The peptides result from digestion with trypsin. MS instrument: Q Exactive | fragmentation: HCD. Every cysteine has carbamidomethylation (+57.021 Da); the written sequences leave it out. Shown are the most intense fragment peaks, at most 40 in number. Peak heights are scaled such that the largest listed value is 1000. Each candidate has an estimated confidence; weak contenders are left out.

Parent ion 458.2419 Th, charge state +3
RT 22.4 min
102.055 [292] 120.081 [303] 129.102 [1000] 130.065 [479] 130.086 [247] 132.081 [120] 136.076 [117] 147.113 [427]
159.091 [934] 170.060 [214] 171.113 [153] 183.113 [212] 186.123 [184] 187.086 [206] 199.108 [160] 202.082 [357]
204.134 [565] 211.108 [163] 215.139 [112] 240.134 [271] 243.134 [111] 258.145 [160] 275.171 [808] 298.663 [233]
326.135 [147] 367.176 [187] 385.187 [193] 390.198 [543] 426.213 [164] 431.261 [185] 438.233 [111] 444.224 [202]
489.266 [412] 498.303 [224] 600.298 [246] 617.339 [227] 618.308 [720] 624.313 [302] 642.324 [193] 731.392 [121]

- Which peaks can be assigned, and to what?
  147.11 = y1, 204.13 = y2, 275.17 = y3, 390.20 = y4, 489.27 = y5, 618.31 = y6, 731.39 = y7, 258.15 = b2, 642.32 = b5, 129.10 = y1-H2O, 130.09 = y1-NH3, 186.12 = y2-H2O, 187.09 = y4-NH3++, 600.30 = y6-H2O, 240.13 = b2-H2O, 438.23 = b4-H2O, 624.31 = b5-H2O, 102.06 = a1, 171.11 = PT-CO internal, 199.11 = PT internal, 215.14 = IE-CO internal, 243.13 = IE internal, 367.18 = PTW-H2O internal, 385.19 = PTW internal, 159.09 = imm W

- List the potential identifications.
  EKPTWIEVDAGK
Reliability: confident, 99%

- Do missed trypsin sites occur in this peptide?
  The peptide contains none.

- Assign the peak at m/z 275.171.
  Assignment for m/z 275.171: y3, i.e. the last 3 residues (AGK), charge 1+.